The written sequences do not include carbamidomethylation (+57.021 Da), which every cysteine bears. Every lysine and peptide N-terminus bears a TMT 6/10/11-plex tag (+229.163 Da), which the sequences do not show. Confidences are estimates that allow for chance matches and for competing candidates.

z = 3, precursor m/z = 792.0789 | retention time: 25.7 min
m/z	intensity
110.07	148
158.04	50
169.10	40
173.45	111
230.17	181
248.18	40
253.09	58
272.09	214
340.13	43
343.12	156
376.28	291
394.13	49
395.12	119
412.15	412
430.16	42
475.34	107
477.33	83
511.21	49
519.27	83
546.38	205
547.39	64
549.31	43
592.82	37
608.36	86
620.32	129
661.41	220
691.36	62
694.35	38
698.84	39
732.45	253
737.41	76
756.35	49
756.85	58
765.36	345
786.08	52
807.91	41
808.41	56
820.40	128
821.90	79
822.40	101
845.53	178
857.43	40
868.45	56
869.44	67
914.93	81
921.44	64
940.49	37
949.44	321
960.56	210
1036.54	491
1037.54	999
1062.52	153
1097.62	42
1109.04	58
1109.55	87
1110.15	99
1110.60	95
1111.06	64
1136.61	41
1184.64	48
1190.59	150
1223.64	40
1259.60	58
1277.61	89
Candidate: FQDAEELQSHDLADAVK 0.99
Calculated mass: 2373.2218 Da
Mass error: -2.9 ppm
Intensity explained: 51%
Cleavages seen: 14 of 16
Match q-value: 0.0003
Peak labels: y1 +K at 376.28, y2 +V at 475.34, y3 +A at 546.38, y4 +D at 661.41, y5 +A at 732.45, y6 +L at 845.53, y7 +D at 960.56, y8 +H at 1097.62, y8++ at 549.31, y9 +S at 1184.64, y9++ at 592.82, b3 +FQD at 620.32, b4 +A at 691.36, b5 +E at 820.40, b6 +E at 949.44, b7 +L at 1062.52, b8 +Q at 1190.59, b9 +S at 1277.61, b11++ +HD at 765.36, b12++ +L at 821.90, b13++ +A at 857.43, b14++ +D at 914.93, y14-NH3++ at 869.44, b9-H2O at 1259.60, b10-H2O++ at 698.84, b11-H2O++ at 756.35, b11-NH3++ at 756.85, parent-H2O+++ at 786.08, internal HD at 253.09, internal SHD at 340.13, imm. H at 110.07, cleaved tag at 230.17, b12++ iso1 at 822.40

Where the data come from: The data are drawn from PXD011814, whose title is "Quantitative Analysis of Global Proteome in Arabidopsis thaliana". Sample species: Arabidopsis thaliana. The sample: material: seedling. Cleaved with trypsin. The instrument in this experiment was Q Exactive; ions were fragmented by HCD.